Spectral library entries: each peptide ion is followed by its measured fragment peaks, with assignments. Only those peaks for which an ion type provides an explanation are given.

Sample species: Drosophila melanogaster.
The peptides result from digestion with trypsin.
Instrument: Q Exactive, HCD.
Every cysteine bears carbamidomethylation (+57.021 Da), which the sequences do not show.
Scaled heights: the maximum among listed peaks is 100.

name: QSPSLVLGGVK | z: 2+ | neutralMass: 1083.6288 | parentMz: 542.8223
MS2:
mz[101.0712] = 50 (a1); mz[129.1018] = 100 (y1-18); mz[130.0863] = 51 (y1-17); mz[147.1127] = 48 (y1); mz[188.1032] = 42 (a2);
mz[198.0872] = 27 (b2-18); mz[216.0988] = 22 (b2); mz[303.2032] = 48 (y3); mz[360.2242] = 52 (y4); mz[383.1592] = 29 (b4-17);
mz[473.3083] = 76 (y5); mz[572.3753] = 49 (y6); mz[772.4876] = 34 (y8); mz[869.5446] = 32 (y9)
//
Estimated confidence: very strong

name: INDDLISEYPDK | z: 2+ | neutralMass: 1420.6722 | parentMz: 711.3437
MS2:
mz[129.1022] = 48 (y1-18); mz[130.0869] = 14 (y1-17); mz[136.0757] = 55 (imm. Y); mz[147.1125] = 39 (y1); mz[183.1127] = 24 (IS-18 internal);
mz[200.1395] = 8 (a2); mz[201.1236] = 12 (IS internal); mz[211.1075] = 8 (b2-17); mz[213.0870] = 19 (PD internal); mz[217.0819] = 10 (SE internal);
mz[228.1347] = 16 (b2); mz[229.1182] = 8 (DL internal); mz[230.0773] = 26 (ND internal); mz[231.0607] = 7 (DD internal); mz[244.1300] = 8 (y2-18);
mz[262.1392] = 23 (y2); mz[341.1843] = 11 (y3-18); mz[344.1462] = 16 (DDL internal); mz[345.1028] = 31 (NDD internal); mz[359.1924] = 100 (y3);
mz[441.1593] = 15 (b4-17); mz[458.1874] = 20 (b4); mz[522.2541] = 34 (y4); mz[738.3303] = 22 (y6); mz[851.4146] = 12 (y7)
//
Estimated confidence: very strong

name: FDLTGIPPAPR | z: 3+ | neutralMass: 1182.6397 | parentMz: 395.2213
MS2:
mz[120.0810] = 49 (imm. F); mz[141.1017] = 9 (PA-28 internal); mz[159.0770] = 10 (TG internal); mz[169.0973] = 9 (PA internal); mz[220.6353] = 12 (y4^2);
mz[255.1456] = 34 (y2-17); mz[263.1017] = 10 (b2); mz[269.1607] = 15 (y5^2); mz[272.1705] = 18 (y2); mz[343.2068] = 8 (y3);
mz[440.2616] = 100 (y4); mz[537.3138] = 36 (y5)
//
Estimated confidence: strong

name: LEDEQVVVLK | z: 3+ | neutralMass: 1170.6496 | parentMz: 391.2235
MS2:
mz[101.0716] = 12 (imm. Q); mz[102.0554] = 14 (imm. E); mz[129.1024] = 77 (y1-18); mz[130.0865] = 62 (y1-17); mz[147.1128] = 100 (y1);
mz[215.1386] = 31 (a2); mz[242.1850] = 9 (y2-18); mz[243.1340] = 29 (b2); mz[260.1966] = 72 (y2); mz[358.1604] = 31 (b3);
mz[359.2650] = 25 (y3); mz[373.1354] = 14 (DEQ internal); mz[458.3343] = 24 (y4); mz[487.2036] = 8 (b4)
//
Estimated confidence: very strong

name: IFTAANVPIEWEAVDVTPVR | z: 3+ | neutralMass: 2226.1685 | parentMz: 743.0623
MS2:
mz[102.0552] = 17 (imm. E); mz[120.0809] = 46 (imm. F); mz[159.0917] = 100 (imm. W); mz[169.1332] = 11 (VP-28 internal); mz[173.0921] = 13 (TA internal);
mz[175.1189] = 39 (y1); mz[183.1493] = 39 (PI-28 internal); mz[197.1293] = 13 (VP internal); mz[201.1227] = 13 (VT internal); mz[211.1444] = 24 (PI internal);
mz[233.1649] = 29 (a2); mz[257.1250] = 11 (AAN internal); mz[261.1597] = 13 (b2); mz[340.1881] = 34 (PIE internal); mz[354.2136] = 37 (y3-17);
mz[371.2395] = 33 (y3); mz[472.2898] = 34 (y4); mz[571.3563] = 78 (y5); mz[618.3242] = 10 (b6); mz[686.3836] = 62 (y6);
mz[699.3799] = 12 (b7-18); mz[717.3990] = 17 (b7); mz[785.4503] = 30 (y7); mz[856.4886] = 44 (y8); mz[985.5313] = 18 (y9)
//
Estimated confidence: very strong